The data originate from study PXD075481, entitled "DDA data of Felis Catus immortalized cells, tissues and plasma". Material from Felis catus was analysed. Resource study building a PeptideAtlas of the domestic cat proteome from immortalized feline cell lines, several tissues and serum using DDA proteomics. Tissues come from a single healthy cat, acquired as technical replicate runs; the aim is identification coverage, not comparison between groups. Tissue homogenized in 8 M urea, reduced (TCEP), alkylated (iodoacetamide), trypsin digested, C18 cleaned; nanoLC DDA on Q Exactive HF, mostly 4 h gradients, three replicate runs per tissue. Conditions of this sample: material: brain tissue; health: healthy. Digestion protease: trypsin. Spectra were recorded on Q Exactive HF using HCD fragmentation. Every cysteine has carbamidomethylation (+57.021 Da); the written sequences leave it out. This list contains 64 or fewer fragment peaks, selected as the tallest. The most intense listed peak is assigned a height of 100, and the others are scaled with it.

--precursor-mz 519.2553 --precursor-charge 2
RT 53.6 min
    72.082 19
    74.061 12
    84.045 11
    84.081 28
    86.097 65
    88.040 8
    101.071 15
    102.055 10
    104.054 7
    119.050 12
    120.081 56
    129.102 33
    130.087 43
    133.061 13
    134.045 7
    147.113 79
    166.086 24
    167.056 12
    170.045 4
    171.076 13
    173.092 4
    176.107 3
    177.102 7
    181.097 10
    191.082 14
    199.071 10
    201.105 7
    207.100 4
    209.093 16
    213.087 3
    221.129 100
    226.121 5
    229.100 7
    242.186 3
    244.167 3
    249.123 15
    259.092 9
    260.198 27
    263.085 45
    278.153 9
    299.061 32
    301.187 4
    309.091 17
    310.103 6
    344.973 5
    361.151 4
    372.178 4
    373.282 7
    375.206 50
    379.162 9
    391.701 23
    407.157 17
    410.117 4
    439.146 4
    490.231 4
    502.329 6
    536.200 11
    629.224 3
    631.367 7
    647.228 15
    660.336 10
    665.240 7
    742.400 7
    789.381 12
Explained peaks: 147.113 y(1), 278.153 y(2), 375.206 y(3), 490.231 y(4), 660.336 y(6), 789.381 y(7), 249.123 b(2), 129.102 y(1)-H2O, 130.087 y(1)-NH3, 74.061 a(1), 221.129 a(2), 201.105 internal-PM-CO, 213.087 internal-DP, 229.100 internal-PM, 84.045 immonium E-H2O, 84.081 immonium K-NH3, 86.097 immonium L/I, 88.040 immonium D, 102.055 immonium E, 104.054 immonium M, 120.081 immonium F
Leading candidate: TFEGIDPMK (prob. 0.99)
Precursor mass error: +5.9 ppm | Intensity explained: 55% | Protein: Rab GDP dissociation inhibitor (GDI2, A0ABI7Y7N5) | Organism: Felis catus | Residues the ladder does not order: T1-F2, G4-I5